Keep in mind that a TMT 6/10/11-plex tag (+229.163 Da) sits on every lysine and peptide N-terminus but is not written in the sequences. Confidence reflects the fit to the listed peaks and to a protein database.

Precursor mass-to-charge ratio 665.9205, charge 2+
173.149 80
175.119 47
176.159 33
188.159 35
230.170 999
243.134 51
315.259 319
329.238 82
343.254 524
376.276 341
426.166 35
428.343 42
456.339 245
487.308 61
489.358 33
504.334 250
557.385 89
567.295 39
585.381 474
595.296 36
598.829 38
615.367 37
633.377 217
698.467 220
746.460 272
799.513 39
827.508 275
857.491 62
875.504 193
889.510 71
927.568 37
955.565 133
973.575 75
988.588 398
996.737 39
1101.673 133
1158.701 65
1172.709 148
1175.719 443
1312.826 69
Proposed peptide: LLEIEQK
Reliability: 65%
Not ruled out: ILELEQK, 35%
Explained peaks for the leading candidate:
173.149 80 ?
175.119 47 ?
176.159 33 ?
188.159 35 ?
230.170 999 tag ion
243.134 51 int LE
315.259 319 a1
329.238 82 ?
343.254 524 b1
376.276 341 y1
426.166 35 ?
428.343 42 a2
456.339 245 b2
487.308 61 y2-NH3
489.358 33 ?
504.334 250 y2
557.385 89 a3
567.295 39 ?
585.381 474 b3
595.296 36 ?
598.829 38 ?
615.367 37 y3-H2O
633.377 217 y3
698.467 220 b4
746.460 272 y4
799.513 39 a5
827.508 275 b5
857.491 62 y5-H2O
875.504 193 y5
889.510 71 ?
927.568 37 a6
955.565 133 b6
973.575 75 ?
988.588 398 y6
996.737 39 ?
1101.673 133 ?
1158.701 65 ?
1172.709 148 ?
1175.719 443 ?
1312.826 69 ?

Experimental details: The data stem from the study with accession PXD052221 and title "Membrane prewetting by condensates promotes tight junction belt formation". The specimen is from Canis lupus familiaris. Sample conditions: strain: MDCK-II. Protease used: trypsin. Note that the instrument was Orbitrap Fusion Lumos.